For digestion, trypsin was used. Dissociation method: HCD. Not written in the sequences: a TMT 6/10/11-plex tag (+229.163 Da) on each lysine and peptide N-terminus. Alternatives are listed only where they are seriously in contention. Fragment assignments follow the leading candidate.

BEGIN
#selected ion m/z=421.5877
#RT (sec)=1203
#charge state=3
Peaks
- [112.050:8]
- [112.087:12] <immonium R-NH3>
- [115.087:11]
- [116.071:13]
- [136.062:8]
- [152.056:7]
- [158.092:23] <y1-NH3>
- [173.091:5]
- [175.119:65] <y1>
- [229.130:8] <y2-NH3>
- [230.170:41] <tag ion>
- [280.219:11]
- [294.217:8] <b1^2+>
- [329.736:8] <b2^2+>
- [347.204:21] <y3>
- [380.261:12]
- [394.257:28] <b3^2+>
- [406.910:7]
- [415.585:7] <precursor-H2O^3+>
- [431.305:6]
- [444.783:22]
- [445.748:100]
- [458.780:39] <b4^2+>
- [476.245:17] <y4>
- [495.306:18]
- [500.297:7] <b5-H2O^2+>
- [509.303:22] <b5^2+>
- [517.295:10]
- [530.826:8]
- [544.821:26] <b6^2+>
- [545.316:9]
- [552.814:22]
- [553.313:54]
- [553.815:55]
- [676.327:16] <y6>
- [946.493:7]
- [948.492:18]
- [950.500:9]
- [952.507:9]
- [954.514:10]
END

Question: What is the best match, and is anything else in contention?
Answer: KAEETAR
Certainty: probable, 90%

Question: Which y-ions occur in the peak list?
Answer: y1, y3, y4 and y6.

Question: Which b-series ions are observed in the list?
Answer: b1, b2, b3, b4, b5 and b6.

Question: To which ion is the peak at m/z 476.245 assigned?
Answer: That peak, m/z 476.245, is y4: the last 4 residues (ETAR), charge 1+.

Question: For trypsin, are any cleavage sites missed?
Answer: After K1; 1 in total.